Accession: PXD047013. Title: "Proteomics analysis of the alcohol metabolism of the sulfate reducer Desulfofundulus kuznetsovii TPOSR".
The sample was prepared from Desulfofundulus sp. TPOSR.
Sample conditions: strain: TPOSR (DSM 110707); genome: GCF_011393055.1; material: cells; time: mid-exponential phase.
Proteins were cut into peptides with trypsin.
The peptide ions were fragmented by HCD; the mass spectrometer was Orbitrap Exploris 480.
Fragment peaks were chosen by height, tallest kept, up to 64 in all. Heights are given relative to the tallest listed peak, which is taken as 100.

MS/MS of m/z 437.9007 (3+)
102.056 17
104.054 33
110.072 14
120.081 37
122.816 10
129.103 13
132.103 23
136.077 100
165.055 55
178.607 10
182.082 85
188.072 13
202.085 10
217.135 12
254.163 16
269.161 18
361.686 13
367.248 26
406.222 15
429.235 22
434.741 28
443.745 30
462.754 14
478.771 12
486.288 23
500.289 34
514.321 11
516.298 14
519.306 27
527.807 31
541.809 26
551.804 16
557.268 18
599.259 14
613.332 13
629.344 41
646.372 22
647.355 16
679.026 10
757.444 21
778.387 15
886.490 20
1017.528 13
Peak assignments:
y1 +Y: 182.082
b2 +RP: 254.163
b3 +L: 367.248
b4 +F: 514.321
b5 +D: 629.344
b6 +K: 757.444
b7 +E: 886.490
b7(2+): 443.745
b8(2+) +L: 500.289
b7-H2O(2+): 434.741
immonium E: 102.056
immonium M: 104.054
immonium F: 120.081
immonium Y: 136.077
Suggested sequence: RPLFDKELMY (0.99)
Elemental formula: C61H94N14O16S | Calculated mass: 1310.6693 Da | Error: +8.4 ppm | Residues the ladder does not order: R1-P2